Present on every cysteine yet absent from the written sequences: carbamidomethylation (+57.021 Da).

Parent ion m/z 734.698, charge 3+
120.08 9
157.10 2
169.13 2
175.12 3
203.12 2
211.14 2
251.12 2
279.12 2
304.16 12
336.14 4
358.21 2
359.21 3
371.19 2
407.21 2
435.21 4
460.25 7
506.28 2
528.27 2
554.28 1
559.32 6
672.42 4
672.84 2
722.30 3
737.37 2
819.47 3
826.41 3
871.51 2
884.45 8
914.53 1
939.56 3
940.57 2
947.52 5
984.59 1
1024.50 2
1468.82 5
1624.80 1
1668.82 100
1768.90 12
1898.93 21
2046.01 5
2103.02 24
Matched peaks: 175.12 (y1); 460.25 (y4); 559.32 (y5); 819.47 (y7); 947.52 (y8); 1668.82 (y15); 884.45 (y16 2+); 2046.01 (y18); 2103.02 (y19); 157.10 (b2); 304.16 (b3); 435.21 (b4); 1898.93 (b18); 826.41 (y15-NH3 2+); 407.21 (a4); 251.12 (int. FM-CO); 279.12 (int. FM); 336.14 (int. GFM); 120.08 (immonium F)
Interpretation: VGFMVPVEGTTDQFLVGVER and a sodium ion in place of a proton (+21.982 Da), position not fixed by the fragments
ID confidence: 90%
From protein: Regucalcin (LOC113500261, A0A7E5W7X7)
Precursor neutral mass: 2201.072 Da

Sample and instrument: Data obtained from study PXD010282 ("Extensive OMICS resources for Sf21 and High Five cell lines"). Organisms in this study: Spodoptera frugiperda and Trichoplusia ni. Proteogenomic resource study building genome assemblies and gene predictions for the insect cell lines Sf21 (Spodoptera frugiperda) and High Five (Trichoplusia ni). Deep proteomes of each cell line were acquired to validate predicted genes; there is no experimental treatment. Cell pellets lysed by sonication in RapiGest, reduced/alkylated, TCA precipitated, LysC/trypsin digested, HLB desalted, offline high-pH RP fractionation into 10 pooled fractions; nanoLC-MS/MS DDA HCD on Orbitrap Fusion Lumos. Sample conditions: strain: High Five; material: cells; extract: tryptic peptides, high pH reversed-phase prefractionated; method: MaxQuant Andromeda peak list, HCD FTMS. Peptides were produced with trypsin as the protease. Fragments with a clear isotope pattern were recalculated as singly charged ions.